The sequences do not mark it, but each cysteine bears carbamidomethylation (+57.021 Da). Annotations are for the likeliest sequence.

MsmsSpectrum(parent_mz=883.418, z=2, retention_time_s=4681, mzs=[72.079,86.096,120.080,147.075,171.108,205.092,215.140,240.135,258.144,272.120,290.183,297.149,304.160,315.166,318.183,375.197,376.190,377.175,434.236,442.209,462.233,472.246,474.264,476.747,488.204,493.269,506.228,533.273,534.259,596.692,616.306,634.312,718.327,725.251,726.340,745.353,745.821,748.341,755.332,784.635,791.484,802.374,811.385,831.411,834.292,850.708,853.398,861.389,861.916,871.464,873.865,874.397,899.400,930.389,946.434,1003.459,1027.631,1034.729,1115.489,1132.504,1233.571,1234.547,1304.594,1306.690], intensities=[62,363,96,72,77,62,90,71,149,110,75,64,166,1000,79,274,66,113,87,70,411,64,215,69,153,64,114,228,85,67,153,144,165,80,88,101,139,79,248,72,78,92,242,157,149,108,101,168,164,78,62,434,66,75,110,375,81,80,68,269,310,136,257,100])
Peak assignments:
imm(V)	72.08
imm(L/I)	86.10
imm(F)	120.08
b2-H2O	240.14
b2	258.14
b3-H2O	297.15
y2	304.16
b3	315.17
y3	375.20
a4	434.24
b4	462.23
y4	474.26
b5	533.27
b6-H2O	616.31
b6	634.31
y6	718.33
y13++	726.34
b7-H2O	745.35
b8-H2O	802.37
y15++	811.39
y7	831.41
prec-H2O++	874.40
y8	946.43
y9	1003.46
y10-NH3	1115.49
y10	1132.50
y11	1233.57
y12	1304.59
What it could be: {"(carb)-TLGFATEGDIDEVAER": 0.90}
Molecular formula: C74H116N20O30
From protein: Poly(3-hydroxyalkanoate) polymerase subunit PhaE (phaE, I3R9Z3)
Order taken from the database: D11-E12, E15-R16

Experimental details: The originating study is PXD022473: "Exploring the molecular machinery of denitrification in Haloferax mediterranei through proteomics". Sampled organism(s): Haloferax mediterranei ATCC 33500. Conditions of this sample: strain: R-4 (ATCC 33500); material: membrane fraction (detergent micelles); genotype: wild type; treatment: anaerobic with 50 mM nitrate (denitrifying); time: 6 days anaerobic incubation; medium: 20% salt water with 0.5% yeast extract; extract: Triton X-100 solubilised membrane proteins; method: reversed-phase peptide LC, positive ESI QTOF, Auto MS/MS. The peptides result from digestion with trypsin. Fragmentation = CID.